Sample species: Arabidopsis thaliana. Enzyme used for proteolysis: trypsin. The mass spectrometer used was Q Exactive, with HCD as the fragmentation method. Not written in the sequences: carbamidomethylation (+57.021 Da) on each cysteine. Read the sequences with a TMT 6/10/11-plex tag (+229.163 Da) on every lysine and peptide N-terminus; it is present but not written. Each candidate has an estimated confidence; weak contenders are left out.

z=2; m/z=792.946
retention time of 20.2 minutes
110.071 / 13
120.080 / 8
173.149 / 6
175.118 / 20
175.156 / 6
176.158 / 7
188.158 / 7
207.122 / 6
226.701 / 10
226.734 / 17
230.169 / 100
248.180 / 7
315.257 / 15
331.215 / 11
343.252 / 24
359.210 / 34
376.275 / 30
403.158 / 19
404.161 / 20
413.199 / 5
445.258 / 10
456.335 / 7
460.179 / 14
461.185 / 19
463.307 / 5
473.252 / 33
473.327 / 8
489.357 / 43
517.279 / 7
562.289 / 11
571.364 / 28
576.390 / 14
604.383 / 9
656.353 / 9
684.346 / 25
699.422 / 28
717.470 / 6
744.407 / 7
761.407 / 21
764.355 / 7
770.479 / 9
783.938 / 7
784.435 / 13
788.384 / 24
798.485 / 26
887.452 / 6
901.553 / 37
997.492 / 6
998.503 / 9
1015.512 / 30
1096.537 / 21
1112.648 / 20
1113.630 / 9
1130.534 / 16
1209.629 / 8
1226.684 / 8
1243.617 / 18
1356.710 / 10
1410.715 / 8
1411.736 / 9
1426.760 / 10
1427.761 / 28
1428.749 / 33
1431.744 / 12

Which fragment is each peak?
230.169 intact tag, 489.357 y2, 901.553 y6, 359.210 b1, 473.252 b2, 376.275 y1, 684.346 b4, 1096.537 b8, 1112.648 y8, 784.435 precursor-NH3++, 331.215 a1, 445.258 a2, 656.353 a4, 604.383 y3, 1209.629 b9, 1226.684 y9, 783.938 precursor-H2O++, 717.470 y4, 413.199 internal PSLD

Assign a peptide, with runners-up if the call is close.
1) ENPNPSLDLK [highly likely]
Likely also present: LIDQVPESNSVR [z=2] - 175.118 y1, 456.335 b2, 562.289 y5, 571.364 b3, 699.422 b4, 788.384 y7, 798.485 b5, 887.452 y8, 1015.512 y9, 1130.534 y10, 1243.617 y11, 1411.736 b11